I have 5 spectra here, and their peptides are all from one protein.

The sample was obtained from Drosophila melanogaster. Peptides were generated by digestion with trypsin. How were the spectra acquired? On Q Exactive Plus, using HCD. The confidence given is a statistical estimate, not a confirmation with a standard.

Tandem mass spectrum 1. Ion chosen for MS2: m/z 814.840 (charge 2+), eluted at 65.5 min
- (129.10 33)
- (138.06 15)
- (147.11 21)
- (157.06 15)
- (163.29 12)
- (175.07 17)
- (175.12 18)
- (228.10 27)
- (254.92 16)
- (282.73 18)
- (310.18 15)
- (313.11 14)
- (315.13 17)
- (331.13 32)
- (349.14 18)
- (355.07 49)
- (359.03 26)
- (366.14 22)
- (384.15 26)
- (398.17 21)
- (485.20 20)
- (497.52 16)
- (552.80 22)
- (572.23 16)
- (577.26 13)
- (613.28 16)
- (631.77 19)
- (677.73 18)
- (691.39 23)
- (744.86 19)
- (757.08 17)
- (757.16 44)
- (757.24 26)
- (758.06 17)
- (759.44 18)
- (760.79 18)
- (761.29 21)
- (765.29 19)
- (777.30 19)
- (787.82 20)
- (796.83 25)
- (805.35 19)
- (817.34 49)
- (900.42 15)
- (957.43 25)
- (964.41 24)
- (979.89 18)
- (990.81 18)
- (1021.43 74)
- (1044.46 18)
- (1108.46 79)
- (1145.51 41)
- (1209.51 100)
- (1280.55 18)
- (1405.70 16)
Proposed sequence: SSSSATSGFGM[Oxidation]SDTYK [firm, 99%]
Peaks accounted for:
- (129.10 33) = y1-H2O
- (138.06 15) = ?
- (147.11 21) = y1
- (157.06 15) = b2-H2O
- (163.29 12) = ?
- (175.07 17) = b2
- (175.12 18) = ?
- (228.10 27) = ?
- (254.92 16) = ?
- (282.73 18) = ?
- (310.18 15) = y2
- (313.11 14) = ?
- (315.13 17) = ?
- (331.13 32) = b4-H2O
- (349.14 18) = b4
- (355.07 49) = ?
- (359.03 26) = ?
- (366.14 22) = ?
- (384.15 26) = ?
- (398.17 21) = ?
- (485.20 20) = ?
- (497.52 16) = ?
- (552.80 22) = ?
- (572.23 16) = ?
- (577.26 13) = ?
- (613.28 16) = y5
- (631.77 19) = y12-H2O(2+)
- (677.73 18) = ?
- (691.39 23) = ?
- (744.86 19) = ?
- (757.08 17) = ?
- (757.16 44) = ?
- (757.24 26) = ?
- (758.06 17) = ?
- (759.44 18) = ?
- (760.79 18) = ?
- (761.29 21) = ?
- (765.29 19) = ?
- (777.30 19) = ?
- (787.82 20) = ?
- (796.83 25) = ?
- (805.35 19) = ?
- (817.34 49) = y7
- (900.42 15) = ?
- (957.43 25) = y9-CH4SO
- (964.41 24) = y8
- (979.89 18) = ?
- (990.81 18) = ?
- (1021.43 74) = y9
- (1044.46 18) = y10-CH4SO
- (1108.46 79) = y10
- (1145.51 41) = y11-CH4SO
- (1209.51 100) = y11
- (1280.55 18) = y12
- (1405.70 16) = ?

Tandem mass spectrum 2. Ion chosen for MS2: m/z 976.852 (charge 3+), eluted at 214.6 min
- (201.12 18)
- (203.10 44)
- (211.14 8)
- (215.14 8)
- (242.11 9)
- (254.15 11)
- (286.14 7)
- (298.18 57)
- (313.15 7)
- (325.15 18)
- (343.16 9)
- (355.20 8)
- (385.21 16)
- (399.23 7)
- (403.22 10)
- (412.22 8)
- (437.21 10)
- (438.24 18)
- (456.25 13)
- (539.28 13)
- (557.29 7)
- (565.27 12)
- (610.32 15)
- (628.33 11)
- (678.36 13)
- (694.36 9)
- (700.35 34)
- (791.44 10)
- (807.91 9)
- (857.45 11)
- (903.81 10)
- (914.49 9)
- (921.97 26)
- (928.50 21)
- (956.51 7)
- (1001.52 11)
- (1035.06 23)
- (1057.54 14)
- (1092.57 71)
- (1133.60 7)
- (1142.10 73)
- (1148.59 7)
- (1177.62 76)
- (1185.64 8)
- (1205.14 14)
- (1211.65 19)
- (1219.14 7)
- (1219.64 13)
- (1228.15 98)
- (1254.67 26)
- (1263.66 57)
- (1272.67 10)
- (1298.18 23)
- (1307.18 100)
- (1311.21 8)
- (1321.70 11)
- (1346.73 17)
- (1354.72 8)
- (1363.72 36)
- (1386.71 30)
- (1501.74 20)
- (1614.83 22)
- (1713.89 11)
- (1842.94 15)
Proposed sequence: TTLSATAVDLIEVLDNSKEHLLQFDR [firm, 99%]
Peaks accounted for:
- (201.12 18) = internal LS
- (203.10 44) = b2
- (211.14 8) = ?
- (215.14 8) = internal TL
- (242.11 9) = ?
- (254.15 11) = ?
- (286.14 7) = internal AVD
- (298.18 57) = b3-H2O
- (313.15 7) = ?
- (325.15 18) = ?
- (343.16 9) = internal LDN
- (355.20 8) = ?
- (385.21 16) = b4-H2O
- (399.23 7) = internal AVDL
- (403.22 10) = b4
- (412.22 8) = ?
- (437.21 10) = y3
- (438.24 18) = ?
- (456.25 13) = b5-H2O
- (539.28 13) = ?
- (557.29 7) = b6-H2O
- (565.27 12) = y4
- (610.32 15) = ?
- (628.33 11) = b7-H2O
- (678.36 13) = y5
- (694.36 9) = ?
- (700.35 34) = ?
- (791.44 10) = y6
- (807.91 9) = y13(2+)
- (857.45 11) = y14(2+)
- (903.81 10) = ?
- (914.49 9) = ?
- (921.97 26) = y15(2+)
- (928.50 21) = y7
- (956.51 7) = ?
- (1001.52 11) = ?
- (1035.06 23) = y17(2+)
- (1057.54 14) = y8
- (1092.57 71) = y18(2+)
- (1133.60 7) = ?
- (1142.10 73) = y19(2+)
- (1148.59 7) = ?
- (1177.62 76) = y20(2+)
- (1185.64 8) = y9
- (1205.14 14) = ?
- (1211.65 19) = ?
- (1219.14 7) = y21-H2O(2+)
- (1219.64 13) = y21-NH3(2+)
- (1228.15 98) = y21(2+)
- (1254.67 26) = y10-H2O
- (1263.66 57) = y22(2+)
- (1272.67 10) = y10
- (1298.18 23) = y23-H2O(2+)
- (1307.18 100) = y23(2+)
- (1311.21 8) = b24-H2O(2+)
- (1321.70 11) = ?
- (1346.73 17) = ?
- (1354.72 8) = y24-H2O(2+)
- (1363.72 36) = y24(2+)
- (1386.71 30) = y11
- (1501.74 20) = y12
- (1614.83 22) = y13
- (1713.89 11) = y14
- (1842.94 15) = y15

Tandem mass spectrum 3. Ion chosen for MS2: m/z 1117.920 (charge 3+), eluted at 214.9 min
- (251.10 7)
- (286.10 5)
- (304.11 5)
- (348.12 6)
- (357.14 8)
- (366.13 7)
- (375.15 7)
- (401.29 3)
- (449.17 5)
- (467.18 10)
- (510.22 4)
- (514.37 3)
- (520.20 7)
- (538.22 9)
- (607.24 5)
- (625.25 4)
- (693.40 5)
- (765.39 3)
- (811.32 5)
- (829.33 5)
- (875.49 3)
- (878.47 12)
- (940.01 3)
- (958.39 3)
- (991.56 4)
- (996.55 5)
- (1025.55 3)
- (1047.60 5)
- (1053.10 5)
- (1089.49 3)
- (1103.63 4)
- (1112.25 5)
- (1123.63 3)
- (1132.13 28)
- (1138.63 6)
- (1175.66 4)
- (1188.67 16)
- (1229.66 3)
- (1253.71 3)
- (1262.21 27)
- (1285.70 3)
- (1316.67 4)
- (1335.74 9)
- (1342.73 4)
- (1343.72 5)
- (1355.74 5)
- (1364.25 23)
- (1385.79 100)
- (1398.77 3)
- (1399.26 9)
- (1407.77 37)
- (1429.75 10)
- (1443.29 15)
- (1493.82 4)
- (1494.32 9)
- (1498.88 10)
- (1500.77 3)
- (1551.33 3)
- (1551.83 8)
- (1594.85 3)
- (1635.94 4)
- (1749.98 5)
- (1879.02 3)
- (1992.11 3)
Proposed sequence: YSDTASGFFLGTLLENHIPLQNQQYLLLR [firm, 99%]
Peaks accounted for:
- (251.10 7) = b2
- (286.10 5) = internal SDT-H2O
- (304.11 5) = internal SDT
- (348.12 6) = b3-H2O
- (357.14 8) = ?
- (366.13 7) = b3
- (375.15 7) = internal SDTA
- (401.29 3) = y3
- (449.17 5) = b4-H2O
- (467.18 10) = b4
- (510.22 4) = a5
- (514.37 3) = y4
- (520.20 7) = b5-H2O
- (538.22 9) = b5
- (607.24 5) = b6-H2O
- (625.25 4) = b6
- (693.40 5) = y11(2+)
- (765.39 3) = ?
- (811.32 5) = b8-H2O
- (829.33 5) = b8
- (875.49 3) = y14(2+)
- (878.47 12) = ?
- (940.01 3) = y15(2+)
- (958.39 3) = b9-H2O
- (991.56 4) = ?
- (996.55 5) = y16(2+)
- (1025.55 3) = ?
- (1047.60 5) = y8
- (1053.10 5) = y17(2+)
- (1089.49 3) = b10
- (1103.63 4) = y18(2+)
- (1112.25 5) = precursor-NH3(3+)
- (1123.63 3) = ?
- (1132.13 28) = y19(2+)
- (1138.63 6) = ?
- (1175.66 4) = y9
- (1188.67 16) = y20(2+)
- (1229.66 3) = ?
- (1253.71 3) = ?
- (1262.21 27) = y21(2+)
- (1285.70 3) = ?
- (1316.67 4) = ?
- (1335.74 9) = y22(2+)
- (1342.73 4) = ?
- (1343.72 5) = ?
- (1355.74 5) = y23-NH3(2+)
- (1364.25 23) = y23(2+)
- (1385.79 100) = y11
- (1398.77 3) = y24-H2O(2+)
- (1399.26 9) = y24-NH3(2+)
- (1407.77 37) = y24(2+)
- (1429.75 10) = ?
- (1443.29 15) = y25(2+)
- (1493.82 4) = y26(2+)
- (1494.32 9) = y26(2+) iso1
- (1498.88 10) = y12
- (1500.77 3) = ?
- (1551.33 3) = y27(2+)
- (1551.83 8) = y27(2+) iso1
- (1594.85 3) = y28(2+)
- (1635.94 4) = y13
- (1749.98 5) = y14
- (1879.02 3) = y15
- (1992.11 3) = y16

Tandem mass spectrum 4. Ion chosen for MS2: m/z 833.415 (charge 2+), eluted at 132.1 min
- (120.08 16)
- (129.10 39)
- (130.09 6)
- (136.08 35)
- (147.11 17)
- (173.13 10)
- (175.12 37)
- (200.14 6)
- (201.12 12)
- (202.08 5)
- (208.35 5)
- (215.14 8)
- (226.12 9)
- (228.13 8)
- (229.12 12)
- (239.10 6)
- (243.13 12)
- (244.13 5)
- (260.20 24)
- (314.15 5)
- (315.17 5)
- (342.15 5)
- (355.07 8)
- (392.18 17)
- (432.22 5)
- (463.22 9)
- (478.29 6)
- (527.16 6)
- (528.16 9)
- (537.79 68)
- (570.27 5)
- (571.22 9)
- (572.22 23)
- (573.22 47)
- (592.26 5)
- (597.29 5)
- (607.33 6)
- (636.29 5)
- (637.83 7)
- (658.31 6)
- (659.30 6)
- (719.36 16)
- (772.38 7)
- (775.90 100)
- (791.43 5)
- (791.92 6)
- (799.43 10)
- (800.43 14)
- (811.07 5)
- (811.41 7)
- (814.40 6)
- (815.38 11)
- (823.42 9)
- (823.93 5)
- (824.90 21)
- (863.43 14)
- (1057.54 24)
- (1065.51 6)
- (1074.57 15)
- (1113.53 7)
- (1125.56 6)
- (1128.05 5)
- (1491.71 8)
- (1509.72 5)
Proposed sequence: DLYAEPQLEEFRR [firm, 99%]
Peaks accounted for:
- (120.08 16) = immonium F
- (129.10 39) = ?
- (130.09 6) = ?
- (136.08 35) = immonium Y
- (147.11 17) = ?
- (173.13 10) = ?
- (175.12 37) = y1
- (200.14 6) = ?
- (201.12 12) = a2
- (202.08 5) = ?
- (208.35 5) = ?
- (215.14 8) = internal LE-CO
- (226.12 9) = internal PQ
- (228.13 8) = ?
- (229.12 12) = b2
- (239.10 6) = ?
- (243.13 12) = internal LE
- (244.13 5) = ?
- (260.20 24) = ?
- (314.15 5) = ?
- (315.17 5) = ?
- (342.15 5) = ?
- (355.07 8) = ?
- (392.18 17) = b3
- (432.22 5) = ?
- (463.22 9) = b4
- (478.29 6) = y3
- (527.16 6) = ?
- (528.16 9) = ?
- (537.79 68) = y8(2+)
- (570.27 5) = ?
- (571.22 9) = ?
- (572.22 23) = ?
- (573.22 47) = ?
- (592.26 5) = b5
- (597.29 5) = internal PQLEE
- (607.33 6) = y4
- (636.29 5) = ?
- (637.83 7) = y10(2+)
- (658.31 6) = ?
- (659.30 6) = ?
- (719.36 16) = y11(2+)
- (772.38 7) = ?
- (775.90 100) = y12(2+)
- (791.43 5) = ?
- (791.92 6) = ?
- (799.43 10) = ?
- (800.43 14) = ?
- (811.07 5) = ?
- (811.41 7) = ?
- (814.40 6) = ?
- (815.38 11) = ?
- (823.42 9) = ?
- (823.93 5) = ?
- (824.90 21) = precursor-NH3(2+)
- (863.43 14) = ?
- (1057.54 24) = y8-NH3
- (1065.51 6) = ?
- (1074.57 15) = y8
- (1113.53 7) = ?
- (1125.56 6) = ?
- (1128.05 5) = ?
- (1491.71 8) = b12
- (1509.72 5) = ?

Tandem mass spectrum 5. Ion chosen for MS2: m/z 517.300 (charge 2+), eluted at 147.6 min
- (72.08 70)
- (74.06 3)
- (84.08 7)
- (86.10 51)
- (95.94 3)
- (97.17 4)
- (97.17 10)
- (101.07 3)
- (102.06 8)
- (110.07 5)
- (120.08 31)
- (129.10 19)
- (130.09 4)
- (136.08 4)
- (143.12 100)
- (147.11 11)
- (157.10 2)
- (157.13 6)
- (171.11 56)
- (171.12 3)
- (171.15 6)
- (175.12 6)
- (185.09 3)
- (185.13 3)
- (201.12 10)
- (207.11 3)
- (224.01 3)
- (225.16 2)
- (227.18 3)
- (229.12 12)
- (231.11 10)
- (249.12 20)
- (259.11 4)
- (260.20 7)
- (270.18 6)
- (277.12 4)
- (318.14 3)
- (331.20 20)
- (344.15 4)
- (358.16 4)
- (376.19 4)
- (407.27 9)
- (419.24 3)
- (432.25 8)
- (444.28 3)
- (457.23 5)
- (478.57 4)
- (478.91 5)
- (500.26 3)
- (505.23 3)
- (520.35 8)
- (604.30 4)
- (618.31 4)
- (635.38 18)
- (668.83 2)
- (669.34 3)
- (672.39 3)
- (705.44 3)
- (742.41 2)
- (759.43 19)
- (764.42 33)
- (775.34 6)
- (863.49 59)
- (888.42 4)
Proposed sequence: AVVEDIFLK [firm, 99%]
Peaks accounted for:
- (72.08 70) = immonium V
- (74.06 3) = ?
- (84.08 7) = immonium K-NH3
- (86.10 51) = immonium L/I
- (95.94 3) = ?
- (97.17 4) = ?
- (97.17 10) = ?
- (101.07 3) = ?
- (102.06 8) = immonium E
- (110.07 5) = ?
- (120.08 31) = immonium F
- (129.10 19) = y1-H2O
- (130.09 4) = y1-NH3
- (136.08 4) = ?
- (143.12 100) = a2
- (147.11 11) = y1
- (157.10 2) = ?
- (157.13 6) = ?
- (171.11 56) = b2
- (171.12 3) = ?
- (171.15 6) = ?
- (175.12 6) = ?
- (185.09 3) = ?
- (185.13 3) = ?
- (201.12 10) = internal VE-CO
- (207.11 3) = ?
- (224.01 3) = ?
- (225.16 2) = ?
- (227.18 3) = ?
- (229.12 12) = internal VE
- (231.11 10) = ?
- (249.12 20) = ?
- (259.11 4) = ?
- (260.20 7) = y2
- (270.18 6) = b3
- (277.12 4) = ?
- (318.14 3) = ?
- (331.20 20) = ?
- (344.15 4) = internal VED
- (358.16 4) = internal EDI
- (376.19 4) = internal DIF
- (407.27 9) = y3
- (419.24 3) = ?
- (432.25 8) = y7(2+)
- (444.28 3) = ?
- (457.23 5) = internal VEDI
- (478.57 4) = ?
- (478.91 5) = ?
- (500.26 3) = ?
- (505.23 3) = internal EDIF
- (520.35 8) = y4
- (604.30 4) = ?
- (618.31 4) = ?
- (635.38 18) = y5
- (668.83 2) = ?
- (669.34 3) = ?
- (672.39 3) = ?
- (705.44 3) = ?
- (742.41 2) = ?
- (759.43 19) = ?
- (764.42 33) = y6
- (775.34 6) = ?
- (863.49 59) = y7
- (888.42 4) = ?

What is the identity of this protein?
Autophagy-related protein 2 (Atg2, Q9VZX7).